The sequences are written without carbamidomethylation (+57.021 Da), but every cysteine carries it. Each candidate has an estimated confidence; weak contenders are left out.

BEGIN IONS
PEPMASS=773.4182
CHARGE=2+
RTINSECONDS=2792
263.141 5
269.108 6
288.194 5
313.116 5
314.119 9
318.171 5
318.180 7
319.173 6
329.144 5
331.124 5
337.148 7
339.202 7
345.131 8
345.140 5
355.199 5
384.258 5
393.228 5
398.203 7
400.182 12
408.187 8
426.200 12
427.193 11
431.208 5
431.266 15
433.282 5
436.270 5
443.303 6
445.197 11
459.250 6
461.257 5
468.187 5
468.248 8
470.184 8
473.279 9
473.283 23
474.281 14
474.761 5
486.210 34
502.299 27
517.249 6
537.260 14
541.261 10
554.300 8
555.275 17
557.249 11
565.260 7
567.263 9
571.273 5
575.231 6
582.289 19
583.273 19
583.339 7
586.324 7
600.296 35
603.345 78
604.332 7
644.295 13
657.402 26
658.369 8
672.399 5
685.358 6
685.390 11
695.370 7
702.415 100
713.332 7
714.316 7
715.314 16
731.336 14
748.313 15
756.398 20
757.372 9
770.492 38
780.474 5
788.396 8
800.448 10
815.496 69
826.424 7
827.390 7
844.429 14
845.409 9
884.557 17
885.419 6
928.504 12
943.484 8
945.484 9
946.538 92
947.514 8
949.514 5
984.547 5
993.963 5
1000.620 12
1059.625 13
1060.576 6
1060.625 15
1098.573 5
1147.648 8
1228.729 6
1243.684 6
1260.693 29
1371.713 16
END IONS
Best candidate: GVENSLMLVTALNGK, 99%
Mods: none
Chemical formula: C66H116N18O22S
Calculated mass: 1544.8232 Da
Precursor mass error: -0.9 ppm
Matched intensity: 50%
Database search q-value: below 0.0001
Source protein: Fumarate hydratase class II (fumC, Q9A6I5)
Position in protein: 401-415
Protein's organism: Caulobacter vibrioides
Precursor neutral mass: 1544.822 Da
Ion assignments: y3 at 318.18; y4 at 431.27; y5 at 502.30; y6 at 603.35; y7 at 702.42; y8 at 815.50; y9 at 946.54; y10 at 1059.63; y12 at 1260.69; y13^2 at 695.37; b4 at 400.18; b6 at 600.30; b7 at 731.34; b8 at 844.43; b9 at 943.48; y6-NH3 at 586.32; y7-NH3 at 685.39; y12-NH3 at 1243.68; y13-H2O at 1371.71; b5-NH3 at 470.18; b6-H2O at 582.29; b6-NH3 at 583.27; b7-H2O at 713.33; b7-NH3 at 714.32; b8-H2O at 826.42; b8-NH3 at 827.39; int. ENS-H2O at 313.12; int. ENS at 331.12; y10 isotope at 1060.63

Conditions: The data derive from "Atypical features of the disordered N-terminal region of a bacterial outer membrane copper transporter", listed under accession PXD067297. The specimen is from Caulobacter vibrioides NA1000. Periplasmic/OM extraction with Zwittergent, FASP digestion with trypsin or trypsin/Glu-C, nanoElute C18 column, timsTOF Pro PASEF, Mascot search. The sample: strain: NA1000; medium: PYE. Digestion of the proteins employed trypsin. The instrument was timsTOF Pro.